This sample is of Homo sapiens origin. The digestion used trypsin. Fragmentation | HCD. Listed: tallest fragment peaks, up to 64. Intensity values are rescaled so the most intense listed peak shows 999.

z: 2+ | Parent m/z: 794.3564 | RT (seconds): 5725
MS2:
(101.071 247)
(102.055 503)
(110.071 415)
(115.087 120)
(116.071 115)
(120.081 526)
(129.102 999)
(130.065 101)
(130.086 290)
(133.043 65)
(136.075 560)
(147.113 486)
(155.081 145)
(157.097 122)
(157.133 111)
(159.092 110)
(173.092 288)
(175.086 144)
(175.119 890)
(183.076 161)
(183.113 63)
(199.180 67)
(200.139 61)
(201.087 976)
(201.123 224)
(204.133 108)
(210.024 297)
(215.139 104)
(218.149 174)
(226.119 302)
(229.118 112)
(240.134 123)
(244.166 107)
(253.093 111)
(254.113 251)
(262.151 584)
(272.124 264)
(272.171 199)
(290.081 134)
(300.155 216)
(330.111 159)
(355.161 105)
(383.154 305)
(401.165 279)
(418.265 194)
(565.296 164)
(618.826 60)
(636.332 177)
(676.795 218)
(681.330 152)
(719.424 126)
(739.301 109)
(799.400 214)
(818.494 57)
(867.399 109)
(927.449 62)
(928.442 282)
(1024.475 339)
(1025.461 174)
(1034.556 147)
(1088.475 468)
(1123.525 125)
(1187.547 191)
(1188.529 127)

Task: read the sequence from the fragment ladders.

In neutral form, the 2+ precursor at m/z 794.3564 has a mass of 1586.698 Da.

With water plus a proton (19.018) as the starting point, the y ladder from the C-terminus reads:
y1 147.113: +128.095 = K
y2 218.149: +71.036 = A
y4 418.265: +200.116 = a gap that could be L/I + S, or T + V
y5 565.296: +147.031 = M(+15.99)
y6 636.332: +71.036 = A
y7 799.400: +163.068 = Y
y8 928.442: +129.042 = E
y9 1088.475: +160.033 = C(+57.02)
y10 1187.547: +99.072 = V
Taking the last y ion from MH+ leaves 400.16 = a stretch of undetermined residues

With a proton (1.007) as the starting point, the b ladder from the N-terminus reads:
b2 201.087: +200.080 = a gap that could be A + E
b3 272.124: +71.037 = A
b4 401.165: +129.041 = E

Result: <200.080>AEVC[Carbamidomethyl]EYAM[Oxidation]<200.116>AK, incomplete where a mass is shown.

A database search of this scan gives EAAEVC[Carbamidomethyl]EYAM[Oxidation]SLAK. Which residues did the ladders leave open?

200.080: EA, 200.080 by calculation
200.116: SL, 200.116 by calculation
The peptide's calculated mass is 1586.696 Da.

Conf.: 0.99
Fragment ions:
ion	m/z
a1	102.06
y1-H2O	129.10
y1-NH3	130.09
imm(C(cam))	133.04
imm(Y)	136.08
y1	147.11
a2	173.09
b2-H2O	183.08
y2-H2O	200.14
b2	201.09
y2-NH3	201.12
y2	218.15
int. EV	229.12
b3-H2O	254.11
b3	272.12
int. C[Carbamidomethyl]E	290.08
int. AEV	300.16
b4-H2O	383.15
b4	401.17
y4	418.27
y5	565.30
y6	636.33
y7	799.40
y8	928.44
y9-CH4SO	1024.48
y9	1088.48
y10	1187.55